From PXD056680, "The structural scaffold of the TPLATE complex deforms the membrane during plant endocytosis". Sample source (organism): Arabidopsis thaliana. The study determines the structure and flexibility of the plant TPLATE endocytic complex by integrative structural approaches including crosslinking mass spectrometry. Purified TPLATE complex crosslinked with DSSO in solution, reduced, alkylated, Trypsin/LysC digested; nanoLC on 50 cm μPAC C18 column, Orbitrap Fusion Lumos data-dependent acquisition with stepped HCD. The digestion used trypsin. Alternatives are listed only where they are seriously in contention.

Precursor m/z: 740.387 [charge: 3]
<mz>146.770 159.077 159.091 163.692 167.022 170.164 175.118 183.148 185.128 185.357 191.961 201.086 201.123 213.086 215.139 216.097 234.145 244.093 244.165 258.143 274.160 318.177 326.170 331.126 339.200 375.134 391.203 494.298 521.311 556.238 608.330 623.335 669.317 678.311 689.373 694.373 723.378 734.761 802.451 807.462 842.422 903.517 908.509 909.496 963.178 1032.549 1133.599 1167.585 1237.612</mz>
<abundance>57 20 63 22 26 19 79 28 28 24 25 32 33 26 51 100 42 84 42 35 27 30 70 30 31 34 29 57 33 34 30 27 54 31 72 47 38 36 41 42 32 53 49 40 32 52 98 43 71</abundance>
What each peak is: y2 at 234.15, y4 at 494.30, y5 at 623.34, y6 at 694.37, y7 at 807.46, y8 at 908.51, y11 at 1237.61, b2 at 244.09, b3 at 331.13, b6 at 556.24, b7 at 669.32, a2 at 216.10, int(PAGL) at 339.20
ID: [Carbamidomethyl]-DASPAGLLSIAEETLAEFLSK (0.65) or D[Carbamidomethyl]ASPAGLLSIAEETLAEFLSK (0.10)
Localization is not certain.